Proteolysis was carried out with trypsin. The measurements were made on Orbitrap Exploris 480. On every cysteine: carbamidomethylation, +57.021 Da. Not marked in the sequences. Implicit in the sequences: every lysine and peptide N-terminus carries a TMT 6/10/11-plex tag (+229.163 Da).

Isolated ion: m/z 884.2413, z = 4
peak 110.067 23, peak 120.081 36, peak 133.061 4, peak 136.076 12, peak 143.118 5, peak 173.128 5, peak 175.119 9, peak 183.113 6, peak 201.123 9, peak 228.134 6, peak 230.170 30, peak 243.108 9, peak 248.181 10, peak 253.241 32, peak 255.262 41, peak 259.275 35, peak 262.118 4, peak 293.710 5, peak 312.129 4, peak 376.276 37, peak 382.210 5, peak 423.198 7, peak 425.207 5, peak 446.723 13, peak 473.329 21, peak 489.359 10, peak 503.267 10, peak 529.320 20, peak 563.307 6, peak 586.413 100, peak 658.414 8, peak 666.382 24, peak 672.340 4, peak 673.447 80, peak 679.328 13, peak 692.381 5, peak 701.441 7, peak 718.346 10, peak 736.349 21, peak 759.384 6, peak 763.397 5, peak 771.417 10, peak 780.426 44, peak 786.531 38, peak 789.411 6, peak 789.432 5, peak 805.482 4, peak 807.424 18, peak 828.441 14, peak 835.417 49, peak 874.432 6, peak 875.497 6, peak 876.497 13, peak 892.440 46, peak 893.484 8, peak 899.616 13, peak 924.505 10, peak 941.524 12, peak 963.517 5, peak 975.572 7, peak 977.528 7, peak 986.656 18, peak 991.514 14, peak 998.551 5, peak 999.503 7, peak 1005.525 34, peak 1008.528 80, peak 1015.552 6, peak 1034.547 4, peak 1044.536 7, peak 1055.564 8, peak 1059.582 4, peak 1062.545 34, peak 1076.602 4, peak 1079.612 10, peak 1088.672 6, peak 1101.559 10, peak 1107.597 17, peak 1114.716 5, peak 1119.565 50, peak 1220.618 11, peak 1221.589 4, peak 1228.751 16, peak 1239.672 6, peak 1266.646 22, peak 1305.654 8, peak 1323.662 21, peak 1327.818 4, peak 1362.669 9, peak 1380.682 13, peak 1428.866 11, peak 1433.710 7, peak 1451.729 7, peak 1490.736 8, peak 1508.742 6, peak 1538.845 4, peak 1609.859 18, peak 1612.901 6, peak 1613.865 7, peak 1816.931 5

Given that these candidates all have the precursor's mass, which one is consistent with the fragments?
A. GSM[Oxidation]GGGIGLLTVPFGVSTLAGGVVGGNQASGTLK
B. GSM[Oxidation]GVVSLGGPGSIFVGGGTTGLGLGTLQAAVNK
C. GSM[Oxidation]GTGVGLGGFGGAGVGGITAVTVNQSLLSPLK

C. The b and y ion matches total 3 for A, 1 for B and 24 for C.

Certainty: confident
Assigned peaks:
  120.081 immonium F
  173.128 int(VT-28)
  183.113 int(VT-18)
  201.123 int(VT)
  228.134 int(GLG)
  230.170 tag ion
  243.108 int(NQ)
  262.118 int(GGF)
  293.710 y3(2+)
  376.276 y1
  489.359 y2
  586.413 y3
  673.447 y4
  679.328 b5
  718.346 b6-18
  736.349 b6
  771.417 b7-64
  786.531 y5
  807.424 a7
  828.441 b8-64
  835.417 b7
  874.432 b8-18
  892.440 b8
  899.616 y6
  941.524 b9-64
  977.528 a9
  986.656 y7
  998.551 b10-64
  1005.525 b9
  1034.547 a10
  1044.536 b10-18
  1055.564 b11-64
  1062.545 b10
  1101.559 b11-18
  1114.716 y8
  1119.565 b11
  1228.751 y9
  1266.646 b12
  1305.654 b13-18
  1323.662 b13
  1327.818 y10
  1362.669 b14-18
  1380.682 b14
  1428.866 y11
  1433.710 b15-18
  1451.729 b15
  1490.736 b16-18
  1508.742 b16
  1816.931 b20-18